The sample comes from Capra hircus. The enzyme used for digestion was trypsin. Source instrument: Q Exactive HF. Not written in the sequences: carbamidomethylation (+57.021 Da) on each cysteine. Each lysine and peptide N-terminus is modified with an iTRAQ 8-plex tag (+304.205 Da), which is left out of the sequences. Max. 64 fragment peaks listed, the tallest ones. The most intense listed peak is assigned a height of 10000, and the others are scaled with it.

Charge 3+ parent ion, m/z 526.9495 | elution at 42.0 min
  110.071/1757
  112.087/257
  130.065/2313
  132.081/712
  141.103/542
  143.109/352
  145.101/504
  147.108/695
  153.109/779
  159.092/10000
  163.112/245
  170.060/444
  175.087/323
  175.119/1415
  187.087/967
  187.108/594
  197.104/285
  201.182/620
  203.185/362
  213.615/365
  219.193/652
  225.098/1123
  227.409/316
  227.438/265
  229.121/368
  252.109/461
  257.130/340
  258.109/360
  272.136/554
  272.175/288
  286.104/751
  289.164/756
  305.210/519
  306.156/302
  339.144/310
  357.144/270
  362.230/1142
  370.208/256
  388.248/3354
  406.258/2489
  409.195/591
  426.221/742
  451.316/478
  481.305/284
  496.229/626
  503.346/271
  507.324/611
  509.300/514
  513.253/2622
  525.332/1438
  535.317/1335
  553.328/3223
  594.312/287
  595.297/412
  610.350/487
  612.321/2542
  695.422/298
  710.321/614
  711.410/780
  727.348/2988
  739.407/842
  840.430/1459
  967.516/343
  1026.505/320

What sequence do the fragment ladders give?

Precursor record: m/z 526.9495 | charge 3+ | neutral mass 1577.827 Da.

We read the y series from the C-terminus, starting from water plus a proton (19.018):
y1 175.119: +156.101 = R
y2 289.164: +114.045 = N
y3 426.221: +137.057 = H
y4 513.253: +87.032 = S
y5 612.321: +99.068 = V
y6 727.348: +115.027 = D
y7 840.430: +113.082 = L/I
y8 1026.505: +186.075 = W
Going from the last y ion to the whole peptide (MH+): 552.33 = tentatively F + T, after taking off the terminal +304.21, order unknown

b fragments, read from the N-terminus, starting with one proton (1.007):
b1 406.258: +405.251 = T with the terminal +304.21
b2 553.328: +147.070 = F
b3 739.407: +186.079 = W
b5 967.516: +228.109 = tentatively D + L/I, or E + V, or M + P, order unknown

TFWLDVSHNR is the matched peptide, and its calculated mass is 1577.826 Da. These steps cannot tell L from I.

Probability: 0.99
Fragment assignments: 175.119 y1 | 289.164 y2 | 426.221 y3 | 213.615 y3(2+) | 513.253 y4 | 257.130 y4(2+) | 612.321 y5 | 727.348 y6 | 840.430 y7 | 1026.505 y8 | 406.258 b1 | 553.328 b2 | 739.407 b3 | 967.516 b5 | 272.136 y2-17 | 409.195 y3-17 | 496.229 y4-17 | 594.312 y5-18 | 595.297 y5-17 | 710.321 y6-17 | 535.317 b2-18 | 525.332 a2 | 711.410 a3 | 187.108 int VS | 197.104 int SH-28 | 225.098 int SH | 252.109 int HN | 110.071 imm(H) | 112.087 imm(R-17) | 159.092 imm(W) | 305.210 tag ion